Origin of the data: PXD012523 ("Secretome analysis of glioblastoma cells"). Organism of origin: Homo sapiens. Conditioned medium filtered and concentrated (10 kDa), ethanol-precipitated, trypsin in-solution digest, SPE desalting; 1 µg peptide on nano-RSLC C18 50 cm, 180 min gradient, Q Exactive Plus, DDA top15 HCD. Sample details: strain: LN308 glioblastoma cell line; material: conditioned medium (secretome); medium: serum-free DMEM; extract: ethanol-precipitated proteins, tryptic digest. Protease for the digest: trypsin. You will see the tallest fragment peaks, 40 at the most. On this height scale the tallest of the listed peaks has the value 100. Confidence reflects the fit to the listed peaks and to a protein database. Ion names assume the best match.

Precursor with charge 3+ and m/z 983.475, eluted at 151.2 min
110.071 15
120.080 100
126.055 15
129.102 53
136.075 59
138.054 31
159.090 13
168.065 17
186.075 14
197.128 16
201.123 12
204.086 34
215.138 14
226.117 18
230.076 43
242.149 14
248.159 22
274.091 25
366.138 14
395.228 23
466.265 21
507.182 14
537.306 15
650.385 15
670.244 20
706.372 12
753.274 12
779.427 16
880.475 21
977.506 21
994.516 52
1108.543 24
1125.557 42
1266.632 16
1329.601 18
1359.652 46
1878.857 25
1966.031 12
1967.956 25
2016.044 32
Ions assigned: 248.159 [y2], 395.228 [y3], 466.265 [y4], 537.306 [y5], 650.385 [y6], 779.427 [y7], 880.475 [y8], 994.516 [y9], 1125.557 [y10], 1359.652 [y12], 230.076 [b2], 507.182 [b4], 670.244 [b5], 1329.601 [b11], 129.102 [y1-H2O], 197.128 [TL-H2O internal], 201.123 [LS internal], 215.138 [TL internal], 120.080 [F immonium], 136.075 [Y immonium]
ID: [Carbamidomethyl]-DGYNYTLSKTEFLSFMNTELAAFTK
Confidence: 0.70
Alternative assignments: none of these - 0.30